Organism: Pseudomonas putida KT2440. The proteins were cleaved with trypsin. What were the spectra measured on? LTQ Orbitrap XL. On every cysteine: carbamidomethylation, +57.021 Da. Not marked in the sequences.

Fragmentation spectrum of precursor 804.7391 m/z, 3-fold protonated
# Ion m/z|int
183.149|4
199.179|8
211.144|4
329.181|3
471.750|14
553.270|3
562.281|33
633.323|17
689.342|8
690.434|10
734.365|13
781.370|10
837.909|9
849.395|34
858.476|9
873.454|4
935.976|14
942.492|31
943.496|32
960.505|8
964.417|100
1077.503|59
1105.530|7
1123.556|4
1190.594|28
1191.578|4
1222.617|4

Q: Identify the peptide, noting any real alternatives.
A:
#1 FLNQWLASYVLLDDTASQEAK	firm, 99%

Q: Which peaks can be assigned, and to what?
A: y(5)+ (562.281), y(6)+ +A (633.323), y(7)+ +T (734.365), y(8)+ +D (849.395), y(9)+ +D (964.417), y(10)+ +L (1077.503), y(11)+ +L (1190.594), b(5)+ (689.342), b(7)+ +LA (873.454), b(8)+ +S (960.505), b(9)+ +Y (1123.556), b(10)+ +V (1222.617), y(3)-H2O+ (329.181), b(8)-H2O+ (942.492), b(9)-H2O+ (1105.530), b(8)-H2O+ isotope (943.496)

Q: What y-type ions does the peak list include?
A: y5, y6, y7, y8, y9, y10 and y11.